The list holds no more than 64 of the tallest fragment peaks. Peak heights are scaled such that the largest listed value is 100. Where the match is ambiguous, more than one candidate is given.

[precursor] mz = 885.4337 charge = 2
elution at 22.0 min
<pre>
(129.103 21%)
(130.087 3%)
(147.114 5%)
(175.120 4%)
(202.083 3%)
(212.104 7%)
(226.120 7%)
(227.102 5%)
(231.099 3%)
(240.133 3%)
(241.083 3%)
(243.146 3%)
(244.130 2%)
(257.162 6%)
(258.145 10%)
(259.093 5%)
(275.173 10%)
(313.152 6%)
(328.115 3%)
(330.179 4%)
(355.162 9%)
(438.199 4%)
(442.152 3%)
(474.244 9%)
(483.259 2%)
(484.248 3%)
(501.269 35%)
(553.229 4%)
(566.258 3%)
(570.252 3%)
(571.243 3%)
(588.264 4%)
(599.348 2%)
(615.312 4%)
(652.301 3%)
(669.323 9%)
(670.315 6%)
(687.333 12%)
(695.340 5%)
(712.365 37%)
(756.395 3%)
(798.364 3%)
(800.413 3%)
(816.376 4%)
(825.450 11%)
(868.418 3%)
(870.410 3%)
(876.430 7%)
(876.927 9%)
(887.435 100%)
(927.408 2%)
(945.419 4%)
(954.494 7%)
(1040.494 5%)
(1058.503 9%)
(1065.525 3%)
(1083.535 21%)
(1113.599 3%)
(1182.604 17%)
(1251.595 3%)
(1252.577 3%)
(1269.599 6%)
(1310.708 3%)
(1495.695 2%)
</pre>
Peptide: EESNKVEELPNPEQK
Estimated confidence: almost certain, 99%
Calculated mass: 1768.8479 Da
Mass error: +2.8 ppm
Backbone bonds with an ion: 11 of 14
Order not shown by the fragments: S3-N4, P12-E13
Explained peaks: 129.103 [y(1)-H2O], 130.087 [y(1)-NH3], 147.114 [y(1)], 202.083 [int. SN], 212.104 [int. PN], 227.102 [int. PE], 231.099 [a(2)], 241.083 [b(2)-H2O], 243.146 [int. NK], 257.162 [y(2)-H2O], 258.145 [y(2)-NH3], 259.093 [b(2)], 275.173 [y(2)], 328.115 [b(3)-H2O], 330.179 [int. SNK], 355.162 [int. PEQ], 438.199 [int. PNPE], 483.259 [y(4)-H2O], 501.269 [y(4)], 566.258 [int. PNPEQ], 570.252 [b(5)-H2O], 571.243 [b(5)-NH3], 588.264 [b(5)], 615.312 [y(5)], 669.323 [b(6)-H2O], 687.333 [b(6)], 695.340 [y(6)-NH3], 712.365 [y(6)], 756.395 [y(13)++], 798.364 [b(7)-H2O], 816.376 [b(7)], 825.450 [y(7)], 876.430 [p-H2O++], 876.927 [p-NH3++], 927.408 [b(8)-H2O], 945.419 [b(8)], 954.494 [y(8)], 1040.494 [b(9)-H2O], 1058.503 [b(9)], 1065.525 [y(9)-H2O], 1083.535 [y(9)], 1182.604 [y(10)], 1251.595 [b(11)-H2O], 1252.577 [b(11)-NH3], 1269.599 [b(11)], 1310.708 [y(11)], 1495.695 [b(13)]

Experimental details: Peptides were generated by digestion with trypsin. The peptide ions were fragmented by HCD.